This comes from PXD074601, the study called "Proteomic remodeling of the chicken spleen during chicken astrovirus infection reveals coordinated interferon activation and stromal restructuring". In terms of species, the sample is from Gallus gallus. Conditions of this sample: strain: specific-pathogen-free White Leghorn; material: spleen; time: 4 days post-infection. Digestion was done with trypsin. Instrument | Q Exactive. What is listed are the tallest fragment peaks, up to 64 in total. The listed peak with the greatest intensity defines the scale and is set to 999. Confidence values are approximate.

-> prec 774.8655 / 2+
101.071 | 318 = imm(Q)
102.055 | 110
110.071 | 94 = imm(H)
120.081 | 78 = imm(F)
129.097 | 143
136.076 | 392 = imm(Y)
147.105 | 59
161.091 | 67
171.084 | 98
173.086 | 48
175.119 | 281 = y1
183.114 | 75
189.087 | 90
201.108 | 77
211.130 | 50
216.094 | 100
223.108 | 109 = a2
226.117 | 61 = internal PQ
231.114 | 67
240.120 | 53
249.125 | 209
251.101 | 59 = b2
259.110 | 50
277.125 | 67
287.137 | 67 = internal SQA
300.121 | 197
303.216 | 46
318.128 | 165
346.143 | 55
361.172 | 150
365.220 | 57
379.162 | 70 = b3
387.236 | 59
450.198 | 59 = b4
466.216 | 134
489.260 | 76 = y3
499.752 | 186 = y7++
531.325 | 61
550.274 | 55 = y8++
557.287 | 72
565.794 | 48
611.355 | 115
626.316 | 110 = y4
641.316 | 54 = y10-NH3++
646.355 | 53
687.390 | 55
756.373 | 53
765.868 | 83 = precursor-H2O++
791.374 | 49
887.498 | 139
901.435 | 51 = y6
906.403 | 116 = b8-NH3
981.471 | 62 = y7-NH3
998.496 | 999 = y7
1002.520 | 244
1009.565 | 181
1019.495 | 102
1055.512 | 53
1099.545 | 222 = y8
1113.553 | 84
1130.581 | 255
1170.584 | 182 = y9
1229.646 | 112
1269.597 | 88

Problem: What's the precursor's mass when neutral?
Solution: With 1.00728 as the proton mass, (m/z − 1.00728) × 2 = 1547.716 Da.

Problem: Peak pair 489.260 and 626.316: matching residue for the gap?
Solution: Observed difference: 137.056. Matching residue: histidine (H). Residue mass: 137.059.

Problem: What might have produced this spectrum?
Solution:
  YSQATPQFHQWR, 90%

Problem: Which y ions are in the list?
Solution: y1, y3, y4, y6, y7, y8 and y9.

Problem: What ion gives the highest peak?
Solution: Identity of m/z 998.496: y7 - the last 7 residues (PQFHQWR), charge 1+.

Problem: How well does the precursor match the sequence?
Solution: With a calculated m/z of 774.8708, the error comes to -6.8 ppm.

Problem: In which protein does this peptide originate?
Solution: Vasodilator stimulated phosphoprotein (VASP, A0A8V0Y1D6), residues 72 to 83.